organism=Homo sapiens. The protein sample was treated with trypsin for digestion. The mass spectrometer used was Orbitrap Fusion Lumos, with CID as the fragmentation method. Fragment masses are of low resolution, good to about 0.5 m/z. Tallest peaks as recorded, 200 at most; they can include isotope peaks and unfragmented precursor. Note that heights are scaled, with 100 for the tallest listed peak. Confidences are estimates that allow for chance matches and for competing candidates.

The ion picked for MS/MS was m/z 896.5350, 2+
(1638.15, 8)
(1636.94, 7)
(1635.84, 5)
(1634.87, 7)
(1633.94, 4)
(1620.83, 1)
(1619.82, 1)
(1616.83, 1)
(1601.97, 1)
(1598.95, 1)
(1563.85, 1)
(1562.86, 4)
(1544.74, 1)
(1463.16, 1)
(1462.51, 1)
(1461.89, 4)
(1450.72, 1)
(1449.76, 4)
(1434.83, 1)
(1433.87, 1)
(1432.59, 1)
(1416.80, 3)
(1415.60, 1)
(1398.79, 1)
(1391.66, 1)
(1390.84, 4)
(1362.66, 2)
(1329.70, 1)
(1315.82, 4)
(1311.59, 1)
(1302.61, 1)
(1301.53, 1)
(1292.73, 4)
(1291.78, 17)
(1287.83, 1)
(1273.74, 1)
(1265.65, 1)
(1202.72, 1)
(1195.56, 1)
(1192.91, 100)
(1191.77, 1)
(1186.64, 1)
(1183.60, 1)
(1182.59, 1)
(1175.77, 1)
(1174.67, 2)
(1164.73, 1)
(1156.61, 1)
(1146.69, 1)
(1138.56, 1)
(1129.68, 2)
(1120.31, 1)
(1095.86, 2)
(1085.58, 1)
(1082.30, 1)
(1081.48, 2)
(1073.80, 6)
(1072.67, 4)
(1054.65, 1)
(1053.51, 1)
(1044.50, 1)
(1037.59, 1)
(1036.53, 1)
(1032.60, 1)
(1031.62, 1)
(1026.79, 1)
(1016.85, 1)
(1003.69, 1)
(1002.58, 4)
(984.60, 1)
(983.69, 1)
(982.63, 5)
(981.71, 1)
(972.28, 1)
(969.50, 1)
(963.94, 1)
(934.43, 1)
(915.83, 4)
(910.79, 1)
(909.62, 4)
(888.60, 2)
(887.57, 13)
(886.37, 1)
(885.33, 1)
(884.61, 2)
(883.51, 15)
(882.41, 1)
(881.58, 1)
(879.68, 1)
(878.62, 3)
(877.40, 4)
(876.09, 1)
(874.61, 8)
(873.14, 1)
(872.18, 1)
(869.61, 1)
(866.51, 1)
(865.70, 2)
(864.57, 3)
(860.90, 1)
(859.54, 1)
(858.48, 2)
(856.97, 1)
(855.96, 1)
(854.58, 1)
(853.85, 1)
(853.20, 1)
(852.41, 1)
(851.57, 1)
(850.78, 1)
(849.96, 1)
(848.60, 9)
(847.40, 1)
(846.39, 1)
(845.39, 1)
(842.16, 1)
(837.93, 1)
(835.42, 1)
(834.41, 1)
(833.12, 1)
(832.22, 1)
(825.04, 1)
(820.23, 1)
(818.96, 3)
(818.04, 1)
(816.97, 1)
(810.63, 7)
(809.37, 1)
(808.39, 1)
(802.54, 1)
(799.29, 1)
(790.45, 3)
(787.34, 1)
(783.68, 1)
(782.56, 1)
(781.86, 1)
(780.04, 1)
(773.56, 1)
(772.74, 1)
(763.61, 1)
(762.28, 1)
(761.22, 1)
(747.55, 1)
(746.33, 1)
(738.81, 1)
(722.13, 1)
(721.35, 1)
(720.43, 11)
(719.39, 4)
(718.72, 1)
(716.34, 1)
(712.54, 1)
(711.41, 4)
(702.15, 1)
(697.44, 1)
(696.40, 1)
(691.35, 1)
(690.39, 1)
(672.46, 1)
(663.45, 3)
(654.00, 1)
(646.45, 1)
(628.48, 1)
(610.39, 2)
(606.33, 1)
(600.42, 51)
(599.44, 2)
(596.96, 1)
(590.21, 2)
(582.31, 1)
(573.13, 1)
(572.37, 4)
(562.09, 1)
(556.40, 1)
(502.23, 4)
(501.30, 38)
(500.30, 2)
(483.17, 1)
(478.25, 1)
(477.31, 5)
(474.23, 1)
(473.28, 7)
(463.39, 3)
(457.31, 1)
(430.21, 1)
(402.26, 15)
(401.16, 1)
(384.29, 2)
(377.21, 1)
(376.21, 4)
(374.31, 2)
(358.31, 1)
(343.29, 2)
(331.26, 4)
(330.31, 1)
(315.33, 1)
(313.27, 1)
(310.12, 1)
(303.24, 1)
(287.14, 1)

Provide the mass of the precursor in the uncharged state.
1791.055 Da, found by subtracting 1.00728 from the m/z and multiplying the difference by 2.

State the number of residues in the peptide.
13 amino acid residues.

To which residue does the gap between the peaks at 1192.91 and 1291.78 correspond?
Delta = 98.87; match: valine (V) (residue mass 99.07).

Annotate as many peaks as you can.
331.26 (b1), 374.31 (a2), 376.21 (y1), 377.21 (y1+i), 402.26 (b2), 473.28 (a3), 477.31 (y2), 478.25 (y2+i), 501.30 (b3), 502.23 (b3+i), 572.37 (a4), 600.42 (b4), 663.45 (y4), 720.43 (y5), 721.35 (y5+i), 810.63 (b6), 883.51 (y6), 884.61 (y6+i), 887.57 (precursor-18(2+)), 909.62 (b7), 910.79 (b7+i), 982.63 (y7), 983.69 (y7+i), 1072.67 (b8), 1192.91 (y9), 1291.78 (y10), 1292.73 (y10+i), 1315.82 (b11), 1390.84 (y11), 1391.66 (y11+i), 1416.80 (b12), 1461.89 (y12)

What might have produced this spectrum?
(+229.16)-TAVVPLVYGGETK(+229.16) (almost certain, 99%)

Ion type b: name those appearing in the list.
b1, b2, b3, b4, b6, b7, b8, b11 and b12.

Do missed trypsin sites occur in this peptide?
No.

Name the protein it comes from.
Immunoglobulin J chain (JCHAIN, P01591), residues 133 to 145.